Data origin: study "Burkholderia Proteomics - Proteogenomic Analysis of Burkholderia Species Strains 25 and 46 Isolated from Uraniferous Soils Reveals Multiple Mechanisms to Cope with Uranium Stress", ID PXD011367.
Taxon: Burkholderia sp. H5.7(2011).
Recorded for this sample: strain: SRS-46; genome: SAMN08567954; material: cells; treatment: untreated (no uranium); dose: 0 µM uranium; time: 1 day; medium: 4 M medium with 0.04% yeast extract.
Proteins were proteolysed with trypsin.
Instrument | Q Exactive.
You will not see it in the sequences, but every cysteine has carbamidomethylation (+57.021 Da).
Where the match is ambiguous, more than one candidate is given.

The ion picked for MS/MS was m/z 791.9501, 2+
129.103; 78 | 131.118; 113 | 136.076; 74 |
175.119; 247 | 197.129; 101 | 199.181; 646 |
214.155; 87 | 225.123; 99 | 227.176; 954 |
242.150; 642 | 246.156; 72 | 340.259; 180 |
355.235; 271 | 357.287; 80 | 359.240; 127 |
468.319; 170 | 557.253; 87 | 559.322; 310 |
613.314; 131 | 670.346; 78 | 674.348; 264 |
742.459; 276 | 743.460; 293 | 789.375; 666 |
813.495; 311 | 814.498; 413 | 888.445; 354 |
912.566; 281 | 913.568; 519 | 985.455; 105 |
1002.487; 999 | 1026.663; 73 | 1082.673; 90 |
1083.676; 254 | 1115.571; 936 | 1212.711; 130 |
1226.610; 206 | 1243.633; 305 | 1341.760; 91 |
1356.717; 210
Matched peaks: 175.119 y1 +R | 246.156 y2 +A | 359.240 y3 +L | 559.322 y5 +AE | 674.348 y6 +D | 789.375 y7 +D | 888.445 y8 +V | 1002.487 y9 +N | 1115.571 y10 +L | 1243.633 y11 +Q | 1356.717 y12 +L | 227.176 b2 +LL | 340.259 b3 +L | 468.319 b4 +Q | 985.455 y9-NH3 | 1226.610 y11-NH3 | 613.314 y11-H2O++ | 670.346 y12-NH3++ | 199.181 a2 | 214.155 LQ-CO internal | 242.150 LQ internal | 355.235 LLQ internal
Proposed peptides:
1. LLLQLNVDDAELAR (0.99)
Modified residues: none
Elemental formula: C69H119N19O23
Explained intensity: 70%